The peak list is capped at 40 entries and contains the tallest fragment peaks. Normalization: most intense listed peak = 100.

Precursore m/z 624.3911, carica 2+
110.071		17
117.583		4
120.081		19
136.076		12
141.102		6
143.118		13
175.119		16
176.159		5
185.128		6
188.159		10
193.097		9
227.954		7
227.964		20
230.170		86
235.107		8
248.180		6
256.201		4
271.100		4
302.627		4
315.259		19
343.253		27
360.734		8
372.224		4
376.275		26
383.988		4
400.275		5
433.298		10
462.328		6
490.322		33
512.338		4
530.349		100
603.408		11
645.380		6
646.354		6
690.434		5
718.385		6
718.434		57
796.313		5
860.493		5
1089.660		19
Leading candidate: (tmt)-LFIDPGK(tmt), probability 99%
Modified residues: a TMT 6/10/11-plex tag on the N-terminus and a TMT 6/10/11-plex tag on K7; Molecular formula: C54[13C]8H100N10[15N]2O14; Explained intensity: 66%; Cleavages seen: 6 of 6; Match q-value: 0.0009; Protein match: H/ACA ribonucleoprotein complex subunit 1 (Gar1, Q7KVQ0); Position in protein: 141-147; Organism: Drosophila melanogaster; Neutral mass: 1246.768 Da; Residues the ladder does not order: none
Peak assignments:
110.071		17 ?
117.583		4 ?
120.081		19 immonium F
136.076		12 ?
141.102		6 ?
143.118		13 ?
175.119		16 ?
176.159		5 ?
185.128		6 ?
188.159		10 ?
193.097		9 ?
227.954		7 ?
227.964		20 ?
230.170		86 intact tag
235.107		8 ?
248.180		6 ?
256.201		4 ?
271.100		4 ?
302.627		4 ?
315.259		19 a1
343.253		27 b1
360.734		8 ?
372.224		4 ?
376.275		26 y1
383.988		4 ?
400.275		5 ?
433.298		10 y2
462.328		6 a2
490.322		33 b2
512.338		4 y3-H2O
530.349		100 y3
603.408		11 b3
645.380		6 y4
646.354		6 ?
690.434		5 a4
718.385		6 ?
718.434		57 b4
796.313		5 ?
860.493		5 ?
1089.660		19 ?

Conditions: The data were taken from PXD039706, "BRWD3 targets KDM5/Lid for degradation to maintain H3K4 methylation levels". The sample was sourced from Drosophila melanogaster. Experimental condition: material: embryos; time: 18-24 h after egg laying; extract: anti-HA immunoprecipitation; mixed conditions: BRWD3-HA IP and Oregon-R control IP, 3 replicates each. Cleaved with trypsin. Peptides were fragmented with HCD and the spectra were recorded on Orbitrap Fusion.